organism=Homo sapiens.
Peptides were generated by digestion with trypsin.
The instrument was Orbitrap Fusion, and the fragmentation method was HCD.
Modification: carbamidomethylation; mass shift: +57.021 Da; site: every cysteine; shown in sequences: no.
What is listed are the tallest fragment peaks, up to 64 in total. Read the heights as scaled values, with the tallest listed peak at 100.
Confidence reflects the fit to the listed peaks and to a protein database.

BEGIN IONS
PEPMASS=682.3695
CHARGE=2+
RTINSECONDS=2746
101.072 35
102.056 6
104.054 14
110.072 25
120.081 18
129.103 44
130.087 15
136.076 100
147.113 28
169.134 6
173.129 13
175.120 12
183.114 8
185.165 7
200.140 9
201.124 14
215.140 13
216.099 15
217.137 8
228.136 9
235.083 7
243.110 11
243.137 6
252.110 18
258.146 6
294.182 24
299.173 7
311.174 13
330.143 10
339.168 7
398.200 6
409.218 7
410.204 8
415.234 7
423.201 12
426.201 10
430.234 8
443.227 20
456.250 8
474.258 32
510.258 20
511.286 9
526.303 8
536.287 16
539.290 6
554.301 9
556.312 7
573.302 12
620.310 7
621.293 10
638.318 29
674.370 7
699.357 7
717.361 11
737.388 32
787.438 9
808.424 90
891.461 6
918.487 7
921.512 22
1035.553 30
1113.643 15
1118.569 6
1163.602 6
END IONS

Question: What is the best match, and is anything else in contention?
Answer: LSQNIAVQTDFK
Reliability: 99%
Next best: none

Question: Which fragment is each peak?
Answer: imm(Q) (101.072); imm(F) (120.081); y1-H2O (129.103); y1-NH3 (130.087); y1 (147.113); a2 (173.129); b2-H2O (183.114); int. NI-CO (200.140); b2 (201.124); int. SQ (216.099); int. NI (228.136); int. QN (243.110); y2 (294.182); int. NIA (299.173); b3-H2O (311.174); int. SQN (330.143); a4 (415.234); b4-NH3 (426.201); b4 (443.227); y4 (510.258); b5-NH3 (539.290); b5 (556.312); y10-H2O²⁺ (573.302); y5-H2O (620.310); y5-NH3 (621.293); y5 (638.318); y6 (737.388); y7 (808.424); y8 (921.512); y9 (1035.553); y10 (1163.602)

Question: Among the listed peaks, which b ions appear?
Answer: b2, b4 and b5.

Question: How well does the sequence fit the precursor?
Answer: Compared with the calculated m/z (682.3644), the error amounts to +7.4 ppm.

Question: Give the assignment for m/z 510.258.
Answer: m/z 510.258 is due to y4, that is, the last 4 residues (TDFK), charge 1+.